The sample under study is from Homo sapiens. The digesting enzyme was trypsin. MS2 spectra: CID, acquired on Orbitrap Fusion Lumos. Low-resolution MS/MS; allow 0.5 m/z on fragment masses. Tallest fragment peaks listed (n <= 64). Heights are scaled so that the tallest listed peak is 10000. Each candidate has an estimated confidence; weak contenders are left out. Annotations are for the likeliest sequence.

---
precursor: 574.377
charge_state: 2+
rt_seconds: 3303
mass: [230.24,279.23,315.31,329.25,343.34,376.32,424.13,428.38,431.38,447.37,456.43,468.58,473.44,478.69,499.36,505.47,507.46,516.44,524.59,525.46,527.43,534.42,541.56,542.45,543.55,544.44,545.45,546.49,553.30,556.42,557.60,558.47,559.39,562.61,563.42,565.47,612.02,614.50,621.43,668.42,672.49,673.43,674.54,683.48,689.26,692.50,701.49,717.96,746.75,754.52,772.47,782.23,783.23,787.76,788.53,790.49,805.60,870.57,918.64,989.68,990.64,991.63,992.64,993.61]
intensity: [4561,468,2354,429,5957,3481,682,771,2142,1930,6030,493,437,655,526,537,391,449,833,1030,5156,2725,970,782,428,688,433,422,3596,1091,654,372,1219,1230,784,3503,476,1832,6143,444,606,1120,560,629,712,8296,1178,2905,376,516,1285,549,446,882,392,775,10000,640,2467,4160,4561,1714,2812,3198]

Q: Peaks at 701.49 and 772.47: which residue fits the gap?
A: Between the peaks lies a gap of 70.98, matching alanine (A), for which the residue mass is 71.04.

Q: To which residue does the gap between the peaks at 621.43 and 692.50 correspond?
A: Observed difference: 71.07. Matching residue: alanine (A). Residue mass: 71.04.

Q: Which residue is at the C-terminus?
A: That is lysine (K).

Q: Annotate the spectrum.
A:
376.32,y1
447.37,y2
534.42,y3
621.43,y4
692.50,y5
805.60,y6
343.34,b1
456.43,b2
527.43,b3
614.50,b4
701.49,b5
772.47,b6
516.44,y3-18
683.48,b5-18
754.52,b6-18
315.31,a1
428.38,a2
499.36,a3
565.47,precursor-18^2

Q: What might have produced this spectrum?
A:
1) (tmt)-LLASSAK(tmt) (prob. 99%)

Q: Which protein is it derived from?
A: Ubiquitin carboxyl-terminal hydrolase 36 (USP36, Q9P275), residues 27 to 33.

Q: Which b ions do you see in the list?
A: b1, b2, b3, b4, b5 and b6.